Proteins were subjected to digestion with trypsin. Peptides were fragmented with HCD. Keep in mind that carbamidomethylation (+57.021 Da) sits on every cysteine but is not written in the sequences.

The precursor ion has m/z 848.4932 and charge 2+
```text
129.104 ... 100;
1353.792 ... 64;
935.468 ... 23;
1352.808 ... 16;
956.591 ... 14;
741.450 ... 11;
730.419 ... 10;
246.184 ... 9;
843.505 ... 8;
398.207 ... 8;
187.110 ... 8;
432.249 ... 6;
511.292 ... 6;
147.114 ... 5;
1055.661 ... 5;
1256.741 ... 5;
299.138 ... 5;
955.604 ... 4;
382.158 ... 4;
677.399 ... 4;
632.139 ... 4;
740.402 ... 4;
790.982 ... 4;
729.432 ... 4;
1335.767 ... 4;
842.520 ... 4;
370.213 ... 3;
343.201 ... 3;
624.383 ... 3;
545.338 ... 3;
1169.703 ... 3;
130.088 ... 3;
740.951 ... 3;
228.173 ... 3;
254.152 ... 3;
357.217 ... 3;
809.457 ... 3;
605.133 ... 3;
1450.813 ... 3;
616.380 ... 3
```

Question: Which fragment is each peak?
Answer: y1+ 147.114; y2+ 246.184; y4+ 432.249; y5+ 545.338; y6+ 616.380; y7+ 730.419; y8+ 843.505; y9+ 956.591; y10+ 1055.661; y11+ 1169.703; y12+ 1256.741; y13+ 1353.792; y13++ 677.399; y14++ 741.450; y15++ 790.982; b3+ 343.201; b7+ 740.402; b14+ 1450.813; y1-H2O+ 129.104; y1-NH3+ 130.088; y2-H2O+ 228.173; y3-H2O+ 357.217; y13-H2O+ 1335.767; a2+ 187.110; internal-PSN 299.138; internal-PSNV 398.207; internal-PSNVL 511.292; internal-PSNVLI 624.383

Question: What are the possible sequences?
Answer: DVKPSNVLINALGQ(deam)VK
Match probability: 99%

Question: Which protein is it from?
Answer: Dual specificity mitogen-activated protein kinase kinase 6 (MAP2K6, P52564), residues 179 to 194.

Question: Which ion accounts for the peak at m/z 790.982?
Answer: At m/z 790.982: y15++, corresponding to the last 15 residues (VKPSNVLINALGQVK), charge 2+.

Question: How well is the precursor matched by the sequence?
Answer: Against the calculated m/z of 848.4856, the error is +8.9 ppm.